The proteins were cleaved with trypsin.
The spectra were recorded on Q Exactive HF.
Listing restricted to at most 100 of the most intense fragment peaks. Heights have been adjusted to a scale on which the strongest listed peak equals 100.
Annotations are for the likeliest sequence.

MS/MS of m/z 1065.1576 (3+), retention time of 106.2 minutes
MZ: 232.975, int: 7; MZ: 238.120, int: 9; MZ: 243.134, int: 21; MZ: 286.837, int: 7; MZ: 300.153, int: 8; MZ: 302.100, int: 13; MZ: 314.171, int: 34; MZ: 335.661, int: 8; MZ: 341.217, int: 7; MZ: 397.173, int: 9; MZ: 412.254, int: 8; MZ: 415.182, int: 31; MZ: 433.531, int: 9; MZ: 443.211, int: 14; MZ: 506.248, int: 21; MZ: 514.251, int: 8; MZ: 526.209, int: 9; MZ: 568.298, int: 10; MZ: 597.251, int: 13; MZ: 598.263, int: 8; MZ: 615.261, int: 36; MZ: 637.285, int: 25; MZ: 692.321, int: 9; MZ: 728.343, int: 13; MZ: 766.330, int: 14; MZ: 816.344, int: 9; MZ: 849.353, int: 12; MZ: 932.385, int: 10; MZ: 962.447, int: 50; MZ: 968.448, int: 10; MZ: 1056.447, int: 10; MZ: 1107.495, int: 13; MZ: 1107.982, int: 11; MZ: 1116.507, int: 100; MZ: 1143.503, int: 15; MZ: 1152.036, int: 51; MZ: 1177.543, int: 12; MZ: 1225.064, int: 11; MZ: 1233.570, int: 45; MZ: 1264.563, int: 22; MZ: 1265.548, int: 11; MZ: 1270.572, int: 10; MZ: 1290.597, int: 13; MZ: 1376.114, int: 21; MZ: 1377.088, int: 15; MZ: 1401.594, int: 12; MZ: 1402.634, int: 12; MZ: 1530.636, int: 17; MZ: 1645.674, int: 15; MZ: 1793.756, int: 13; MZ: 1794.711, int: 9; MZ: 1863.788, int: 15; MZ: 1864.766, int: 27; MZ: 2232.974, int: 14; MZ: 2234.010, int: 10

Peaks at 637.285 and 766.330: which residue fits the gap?
The residue mass of glutamate (E) is 129.043, which matches the gap of 129.045.

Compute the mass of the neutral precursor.
Neutral mass = 3 × (m/z − 1.00728) = 3192.451 Da.

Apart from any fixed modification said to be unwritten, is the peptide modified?
No reportable modification.

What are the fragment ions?
506.248: y4
637.285: y5
766.330: y6
1177.543: y10
1264.563: y11
1645.674: y14
1863.788: y16
1152.036: y21++
1233.570: y22++
1376.114: y25++
314.171: b3
443.211: b4
615.261: b6
728.343: b7
962.447: b9
1116.507: b21++
692.321: y12-H2O++
1143.503: y21-NH3++
1225.064: y22-NH3++
597.251: b6-H2O
1107.495: b21-H2O++
1107.982: b21-NH3++
1270.572: b24-NH3++
243.134: EL internal
300.153: LEG internal
302.100: EGD internal
415.182: LEGD internal

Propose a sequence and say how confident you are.
AELEGDIYAPSAIAFDEHSNTPVEMTEEK - 99%

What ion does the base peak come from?
Peak at m/z 1116.507, assigned b21++: the first 21 residues (AELEGDIYAPSAIAFDEHSNT), charge 2+.

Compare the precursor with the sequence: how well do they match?
We calculate m/z 1065.1554, so the error is +2.0 ppm.

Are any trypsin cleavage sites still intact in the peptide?
No site was missed.

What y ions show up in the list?
y4, y5, y6, y10, y11, y14, y16, y21, y22 and y25.